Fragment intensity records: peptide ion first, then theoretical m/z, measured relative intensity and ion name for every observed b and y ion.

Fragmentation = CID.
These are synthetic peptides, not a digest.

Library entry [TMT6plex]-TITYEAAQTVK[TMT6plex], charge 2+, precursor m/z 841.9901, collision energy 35
    331.218 / 46 (b1)
    376.276 / 100 (y1)
    444.302 / 57 (b2)
    475.344 / 43 (y2)
    545.350 / 68 (b3)
    576.392 / 72 (y3)
    704.450 / 52 (y4)
    708.413 / 66 (b4)
    775.488 / 82 (y5)
    846.525 / 35 (y6)
    908.493 / 96 (b6)
    975.567 / 76 (y7)
    979.530 / 81 (b7)
    1107.588 / 69 (b8)
    1138.631 / 71 (y8)
    1208.636 / 31 (b9)
    1239.678 / 99 (y9)
    1307.704 / 12 (b10)
    1352.762 / 41 (y10)

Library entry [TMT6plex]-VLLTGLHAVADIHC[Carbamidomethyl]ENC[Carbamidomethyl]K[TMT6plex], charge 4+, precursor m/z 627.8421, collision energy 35
    376.276 / 6 (y1)
    442.323 / 2 (b2)
    470.215 / 7 (y5 2+)
    482.313 / 33 (b7 2+)
    517.832 / 32 (b8 2+)
    523.982 / 6 (b13 3+)
    536.306 / 7 (y2)
    538.744 / 12 (y6 2+)
    555.407 / 5 (b3)
    561.603 / 14 (y12 3+)
    567.366 / 17 (b9 2+)
    577.326 / 7 (b14 3+)
    595.286 / 77 (y7 2+)
    599.298 / 2 (y13 3+)
    602.884 / 7 (b10 2+)
    618.305 / 2 (y14 3+)
    620.340 / 1 (b15 3+)
    650.349 / 10 (y3)
    652.800 / 5 (y8 2+)
    656.454 / 2 (b4)
    658.354 / 6 (b16 3+)
    660.398 / 100 (b11 2+)
    688.318 / 11 (y9 2+)
    689.682 / 4 (y16 3+)
    711.698 / 3 (b17 3+)
    713.476 / 10 (b5)
    716.940 / 10 (b12 2+)
    727.377 / 1 (y17 3+)
    737.853 / 26 (y10 2+)
    773.371 / 31 (y11 2+)
    779.392 / 10 (y4)
    785.469 / 12 (b13 2+)
    826.560 / 27 (b6)
    841.901 / 7 (y12 2+)
    939.423 / 17 (y5)
    1076.481 / 2 (y6)

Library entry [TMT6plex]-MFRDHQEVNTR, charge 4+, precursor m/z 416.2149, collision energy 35
    175.119 / 3 (y1)
    245.143 / 2 (y4 2+)
    276.167 / 7 (y2)
    306.160 / 5 (b5 3+)
    348.846 / 21 (b6 3+)
    361.211 / 1 (b1)
    373.693 / 12 (y6 2+)
    390.210 / 53 (y3)
    391.861 / 78 (b7 3+)
    424.883 / 8 (b8 3+)
    442.223 / 1 (y7 2+)
    458.737 / 100 (b5 2+)
    462.898 / 3 (b9 3+)
    489.278 / 24 (y4)
    496.580 / 3 (b10 3+)
    522.766 / 13 (b6 2+)
    587.287 / 33 (b7 2+)
    618.321 / 9 (y5)
    636.821 / 3 (b8 2+)

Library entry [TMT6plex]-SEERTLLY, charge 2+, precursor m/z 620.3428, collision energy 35
    182.081 / 1 (y1)
    295.165 / 6 (y2)
    317.202 / 6 (b1)
    366.198 / 17 (b4 2+)
    408.249 / 14 (y3)
    416.722 / 10 (b5 2+)
    446.245 / 40 (b2)
    473.264 / 38 (b6 2+)
    509.297 / 1 (y4)
    529.806 / 100 (b7 2+)
    575.287 / 19 (b3)
    665.398 / 16 (y5)
    731.389 / 2 (b4)
    794.441 / 37 (y6)
    923.483 / 5 (y7)
    945.520 / 5 (b6)
    1058.604 / 4 (b7)

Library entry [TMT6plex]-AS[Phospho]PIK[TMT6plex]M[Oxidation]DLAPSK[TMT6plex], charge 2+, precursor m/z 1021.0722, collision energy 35
    301.207 / 5 (b1)
    376.276 / 25 (y1)
    430.258 / 8 (y6 2+)
    463.308 / 3 (y2)
    468.206 / 15 (b2)
    503.776 / 3 (y7 2+)
    560.361 / 100 (y3)
    591.822 / 2 (b6 2+)
    631.398 / 32 (y4)
    649.335 / 2 (b7 2+)
    678.343 / 11 (b4)
    682.405 / 6 (y8 2+)
    705.877 / 1 (b8 2+)
    738.947 / 3 (y9 2+)
    741.396 / 7 (b9 2+)
    744.482 / 100 (y5)
    787.473 / 71 (y10 2+)
    789.922 / 6 (b10 2+)
    833.438 / 69 (b11 2+)
    859.509 / 31 (y6)
    870.972 / 9 (y11 2+)
    1006.544 / 19 (y7)
    1035.600 / 11 (b5)
    1182.636 / 5 (b6)
    1297.663 / 44 (b7)
    1363.802 / 11 (y8)
    1410.747 / 11 (b8)
    1476.886 / 2 (y9)
    1481.784 / 47 (b9)
    1573.939 / 50 (y10)
    1740.937 / 1 (y11)

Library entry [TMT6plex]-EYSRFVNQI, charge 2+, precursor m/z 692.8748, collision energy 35
    359.213 / 16 (b1)
    374.203 / 3 (y3)
    383.208 / 9 (b4 2+)
    456.742 / 5 (b5 2+)
    473.272 / 33 (y4)
    506.277 / 8 (b6 2+)
    522.276 / 8 (b2)
    563.298 / 32 (b7 2+)
    609.308 / 6 (b3)
    620.340 / 2 (y5)
    627.327 / 100 (b8 2+)
    765.409 / 6 (b4)
    776.441 / 4 (y6)
    863.473 / 9 (y7)
    912.478 / 3 (b5)
    1011.546 / 8 (b6)
    1026.537 / 25 (y8)
    1125.589 / 7 (b7)
    1253.648 / 1 (b8)

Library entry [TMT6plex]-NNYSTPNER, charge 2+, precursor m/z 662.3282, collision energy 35
    304.162 / 3 (y2)
    344.213 / 17 (b1)
    418.204 / 3 (y3)
    458.256 / 24 (b2)
    515.257 / 31 (y4)
    616.305 / 12 (y5)
    621.319 / 33 (b3)
    703.337 / 23 (y6)
    708.351 / 28 (b4)
    809.399 / 100 (b5)
    866.400 / 23 (y7)
    906.452 / 2 (b6)
    980.443 / 30 (y8)
    1020.495 / 12 (b7)
    1149.537 / 54 (b8)

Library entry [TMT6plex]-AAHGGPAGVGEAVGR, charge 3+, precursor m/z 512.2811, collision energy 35
    232.140 / 4 (y2)
    255.155 / 13 (b3 2+)
    283.666 / 14 (b4 2+)
    301.207 / 4 (b1)
    312.177 / 50 (b5 2+)
    331.209 / 5 (y3)
    344.193 / 3 (y7 2+)
    360.703 / 17 (b6 2+)
    372.244 / 17 (b2)
    396.222 / 64 (b7 2+)
    402.246 / 16 (y4)
    424.732 / 100 (b8 2+)
    456.749 / 28 (y10 2+)
    474.267 / 64 (b9 2+)
    485.259 / 4 (y11 2+)
    502.777 / 11 (b10 2+)
    531.289 / 10 (y5)
    566.325 / 10 (b4)
    567.299 / 21 (b11 2+)
    582.299 / 1 (y13 2+)
    588.310 / 95 (y6)
    602.817 / 15 (b12 2+)
    623.346 / 39 (b5)
    652.351 / 4 (b13 2+)
    680.862 / 3 (b14 2+)
    687.378 / 22 (y7)
    744.400 / 58 (y8)
    815.437 / 10 (y9)
    912.490 / 8 (y10)
    969.511 / 3 (y11)
    1026.533 / 3 (y12)

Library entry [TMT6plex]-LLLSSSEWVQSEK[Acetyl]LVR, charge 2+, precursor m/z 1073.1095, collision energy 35
    343.254 / 36 (b1)
    387.271 / 8 (y3)
    456.338 / 68 (b2)
    500.793 / 6 (y8 2+)
    557.377 / 35 (y4)
    569.422 / 61 (b3)
    593.833 / 7 (y9 2+)
    656.454 / 38 (b4)
    658.354 / 15 (y10 2+)
    686.420 / 14 (y5)
    701.870 / 40 (y11 2+)
    743.486 / 24 (b5)
    745.386 / 13 (y12 2+)
    773.452 / 52 (y6)
    788.902 / 17 (y13 2+)
    830.518 / 46 (b6)
    845.444 / 20 (y14 2+)
    879.977 / 15 (b13 2+)
    901.510 / 82 (y7)
    936.519 / 21 (b14 2+)
    959.561 / 100 (b7)
    986.054 / 13 (b15 2+)
    1000.579 / 79 (y8)
    1145.640 / 72 (b8)
    1186.658 / 73 (y9)
    1244.709 / 52 (b9)
    1315.700 / 45 (y10)
    1372.767 / 46 (b10)
    1402.733 / 33 (y11)
    1459.799 / 15 (b11)
    1489.765 / 46 (y12)
    1576.797 / 82 (y13)
    1588.842 / 15 (b12)
    1689.881 / 61 (y14)
    1758.948 / 9 (b13)
    1802.965 / 43 (y15)
    1872.032 / 3 (b14)
    1971.100 / 35 (b15)

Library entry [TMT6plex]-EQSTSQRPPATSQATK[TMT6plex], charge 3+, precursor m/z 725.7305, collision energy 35
    359.213 / 24 (b1)
    376.276 / 22 (y1)
    477.323 / 22 (y2)
    487.271 / 19 (b2)
    516.798 / 5 (y8 2+)
    523.775 / 70 (b7 2+)
    548.361 / 24 (y3)
    565.324 / 70 (y9 2+)
    572.301 / 5 (b8 2+)
    574.303 / 11 (b3)
    643.375 / 14 (y10 2+)
    656.346 / 14 (b10 2+)
    675.351 / 19 (b4)
    676.419 / 22 (y4)
    707.404 / 22 (y11 2+)
    750.920 / 16 (y12 2+)
    762.383 / 14 (b5)
    763.451 / 24 (y5)
    801.444 / 19 (y13 2+)
    814.416 / 11 (b13 2+)
    844.960 / 43 (y14 2+)
    849.934 / 19 (b14 2+)
    864.499 / 19 (y6)
    890.442 / 22 (b6)
    900.458 / 30 (b15 2+)
    908.989 / 100 (y15 2+)
    935.536 / 5 (y7)
    1032.589 / 11 (y8)
    1046.543 / 16 (b7)
    1129.641 / 70 (y9)

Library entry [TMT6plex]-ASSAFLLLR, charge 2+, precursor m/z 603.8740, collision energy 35
    175.119 / 11 (y1)
    288.203 / 4 (y2)
    301.207 / 17 (b1)
    366.742 / 1 (y6 2+)
    388.239 / 8 (b2)
    401.287 / 4 (y3)
    475.271 / 8 (b3)
    514.371 / 6 (y4)
    546.308 / 25 (b4)
    661.440 / 8 (y5)
    693.377 / 77 (b5)
    732.477 / 10 (y6)
    806.461 / 100 (b6)
    819.509 / 15 (y7)
    906.541 / 43 (y8)
    919.545 / 79 (b7)
    1032.629 / 30 (b8)